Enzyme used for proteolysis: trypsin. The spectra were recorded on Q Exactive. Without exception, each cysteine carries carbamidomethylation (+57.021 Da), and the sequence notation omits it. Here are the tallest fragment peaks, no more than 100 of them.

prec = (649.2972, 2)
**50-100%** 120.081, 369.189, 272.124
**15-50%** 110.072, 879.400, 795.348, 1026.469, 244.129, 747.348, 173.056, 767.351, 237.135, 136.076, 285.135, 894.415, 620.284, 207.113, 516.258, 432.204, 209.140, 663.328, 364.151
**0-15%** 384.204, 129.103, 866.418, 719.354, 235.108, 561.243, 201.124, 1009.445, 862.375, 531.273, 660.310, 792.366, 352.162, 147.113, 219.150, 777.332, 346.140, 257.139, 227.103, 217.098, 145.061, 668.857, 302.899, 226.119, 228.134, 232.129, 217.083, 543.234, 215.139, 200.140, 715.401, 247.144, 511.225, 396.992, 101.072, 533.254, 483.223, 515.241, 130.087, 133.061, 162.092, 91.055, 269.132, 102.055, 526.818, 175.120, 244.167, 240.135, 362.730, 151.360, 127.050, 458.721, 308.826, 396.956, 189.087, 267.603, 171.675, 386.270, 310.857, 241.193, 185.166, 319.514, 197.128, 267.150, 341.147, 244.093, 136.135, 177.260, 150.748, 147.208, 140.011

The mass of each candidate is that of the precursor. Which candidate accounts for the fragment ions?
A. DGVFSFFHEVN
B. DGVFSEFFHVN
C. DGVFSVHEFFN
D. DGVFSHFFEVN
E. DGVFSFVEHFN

B, namely DGVFSEFFHVN. In terms of matched b and y ions, the counts are 7 for A, 10 for B, 6 for C, 7 for D and 6 for E.

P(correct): 0.99
Marked peaks:
immonium E	102.055
immonium H	110.072
immonium F	120.081
y1	133.061
a2	145.061
b2	173.056
int SE-CO	189.087
int FS-CO	207.113
int HV-CO	209.140
int SE	217.083
int FS-H2O	217.098
int VF-CO	219.150
y2	232.129
int FS	235.108
int HV	237.135
a3	244.129
int VF	247.144
int FH-CO	257.139
b3	272.124
int FH	285.135
int FSE-H2O	346.140
y3-NH3	352.162
int FSE	364.151
y3	369.189
int FHV	384.204
int FFH	432.204
y4	516.258
int FFHV	531.273
int EFFH	561.243
y5	663.328
y6	792.366
y7-NH3	862.375
y7	879.400
y8-NH3	1009.445
y8	1026.469